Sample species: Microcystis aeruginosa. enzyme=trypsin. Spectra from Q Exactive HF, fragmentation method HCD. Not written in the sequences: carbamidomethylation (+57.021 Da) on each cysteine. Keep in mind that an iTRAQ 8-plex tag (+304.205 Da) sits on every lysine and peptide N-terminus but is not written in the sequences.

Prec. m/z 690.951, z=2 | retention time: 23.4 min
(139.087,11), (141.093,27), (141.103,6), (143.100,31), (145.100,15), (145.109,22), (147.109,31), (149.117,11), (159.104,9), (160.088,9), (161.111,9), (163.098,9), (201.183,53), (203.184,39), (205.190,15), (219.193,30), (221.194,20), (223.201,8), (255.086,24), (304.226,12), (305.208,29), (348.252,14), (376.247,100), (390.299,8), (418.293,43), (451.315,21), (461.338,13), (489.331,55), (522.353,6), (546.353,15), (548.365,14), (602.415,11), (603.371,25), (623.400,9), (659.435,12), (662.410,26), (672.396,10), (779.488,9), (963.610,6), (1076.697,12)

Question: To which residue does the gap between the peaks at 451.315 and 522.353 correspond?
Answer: The spacing comes out at 71.038. That corresponds to alanine (A), residue mass 71.037.

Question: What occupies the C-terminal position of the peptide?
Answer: Lysine, symbol K.

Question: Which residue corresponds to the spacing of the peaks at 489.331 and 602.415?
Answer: That is a gap of 113.084, so it matches leucine or isoleucine (L/I) (residue mass 113.084).

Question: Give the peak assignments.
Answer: 451.315 y1 | 522.353 y2 | 623.400 y3 | 779.488 y5 | 963.610 y7 | 418.293 b1 | 489.331 b2 | 602.415 b3 | 659.435 b4 | 390.299 a1 | 461.338 a2 | 305.208 tag ion

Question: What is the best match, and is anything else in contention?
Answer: LAIGVTAK (prob. 0.99)

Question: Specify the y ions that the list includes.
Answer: y1, y2, y3, y5 and y7.

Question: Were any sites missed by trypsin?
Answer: Missed sites: 0.

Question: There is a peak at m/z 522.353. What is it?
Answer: Identity of m/z 522.353: y2 - the last 2 residues (AK), charge 1+.

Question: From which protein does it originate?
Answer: Uncharacterized protein (MAE_30690, B0JKV2), residues 96 to 103.